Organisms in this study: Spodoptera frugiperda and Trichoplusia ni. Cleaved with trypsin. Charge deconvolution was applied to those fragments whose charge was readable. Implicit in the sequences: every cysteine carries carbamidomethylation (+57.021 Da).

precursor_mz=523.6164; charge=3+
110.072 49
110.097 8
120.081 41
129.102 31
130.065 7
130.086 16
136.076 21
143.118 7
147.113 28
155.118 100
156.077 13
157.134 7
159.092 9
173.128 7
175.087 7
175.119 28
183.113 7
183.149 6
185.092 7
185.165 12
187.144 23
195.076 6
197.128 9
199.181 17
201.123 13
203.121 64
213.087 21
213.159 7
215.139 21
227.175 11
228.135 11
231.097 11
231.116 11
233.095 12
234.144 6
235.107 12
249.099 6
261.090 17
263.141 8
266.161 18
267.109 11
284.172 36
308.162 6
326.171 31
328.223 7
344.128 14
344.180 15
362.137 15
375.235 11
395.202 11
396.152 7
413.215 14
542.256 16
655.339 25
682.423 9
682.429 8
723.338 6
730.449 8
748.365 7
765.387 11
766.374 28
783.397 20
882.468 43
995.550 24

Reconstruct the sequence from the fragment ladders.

Taking the precursor at m/z 523.6164 with its charge of 3+, we get a neutral mass of 1567.827 Da.

y ladder, starting at 19.018 for water plus a proton, read from the C-terminus:
y1 147.113: +128.095 = K
y2 284.172: +137.059 = H
y3 413.215: +129.043 = E
y4 542.256: +129.041 = E
y5 655.339: +113.083 = L/I
y6 783.397: +128.058 = Q
y7 882.468: +99.071 = V
y8 995.550: +113.082 = L/I
Step from the final y ion to the whole peptide (MH+): 573.28 = an unresolved gap

These singly charged ions give only part of the sequence: (573.28 Da)LVQLEEHK. L is written for L/I.

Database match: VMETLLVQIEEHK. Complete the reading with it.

573.28 = VMETL (calculated 573.283)
Total: 1567.828 Da calculated, 1567.827 Da from the precursor.

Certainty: high
Annotated peaks:
m/z 110.072: imm. H
m/z 129.102: y1-H2O+
m/z 130.086: y1-NH3+
m/z 147.113: y1+
m/z 203.121: a2+
m/z 231.116: b2+
m/z 266.161: y2-H2O+
m/z 284.172: y2+
m/z 326.171: ETL-H2O internal
m/z 328.223: TLL internal
m/z 344.128: MET-H2O internal
m/z 344.180: ETL internal
m/z 362.137: MET internal
m/z 395.202: y3-H2O+
m/z 396.152: EEH internal
m/z 413.215: y3+
m/z 542.256: y4+
m/z 655.339: y5+
m/z 765.387: y6-H2O+
m/z 766.374: y6-NH3+
m/z 783.397: y6+
m/z 882.468: y7+
m/z 995.550: y8+